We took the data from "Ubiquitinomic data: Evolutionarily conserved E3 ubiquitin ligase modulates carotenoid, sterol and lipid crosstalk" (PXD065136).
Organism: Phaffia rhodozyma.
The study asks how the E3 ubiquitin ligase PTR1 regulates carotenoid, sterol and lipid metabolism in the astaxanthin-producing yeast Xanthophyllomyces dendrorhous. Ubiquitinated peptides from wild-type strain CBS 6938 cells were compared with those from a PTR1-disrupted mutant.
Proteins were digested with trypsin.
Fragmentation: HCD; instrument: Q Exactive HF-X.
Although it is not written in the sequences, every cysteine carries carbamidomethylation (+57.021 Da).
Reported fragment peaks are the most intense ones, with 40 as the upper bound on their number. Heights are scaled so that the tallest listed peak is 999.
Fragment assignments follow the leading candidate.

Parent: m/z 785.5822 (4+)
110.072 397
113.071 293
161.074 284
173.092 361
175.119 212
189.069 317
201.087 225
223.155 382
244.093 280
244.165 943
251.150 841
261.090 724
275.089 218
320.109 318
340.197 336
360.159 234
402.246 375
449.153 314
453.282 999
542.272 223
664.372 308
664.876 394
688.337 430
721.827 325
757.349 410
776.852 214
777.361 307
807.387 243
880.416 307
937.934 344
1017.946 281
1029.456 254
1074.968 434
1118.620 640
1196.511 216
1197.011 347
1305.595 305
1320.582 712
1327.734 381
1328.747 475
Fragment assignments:
175.119 y(1)
402.246 y(3)
688.337 y(6)
1305.595 y(11)
721.827 y(12)²⁺
757.349 y(13)²⁺
880.416 y(15)²⁺
937.934 y(16)²⁺
1017.946 y(17)²⁺
1074.968 y(18)²⁺
1196.511 y(20)²⁺
189.069 b(2)
320.109 b(3)
449.153 b(4)
161.074 a(2)
360.159 internal MEV
110.072 immonium H
1197.011 y(20)²⁺ iso1
ID: GMMEVAENENCDFVAHGCTGK(gg)GNDQVR 0.99
PTMs: a diglycine remnant of ubiquitin on K21
Elemental formula: C124H195N41O47S4
Error: -0.5 ppm
Explained intensity: 37%
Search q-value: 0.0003
Protein: Argininosuccinate synthase (A0A0F7SMM1)
Species: Phaffia rhodozyma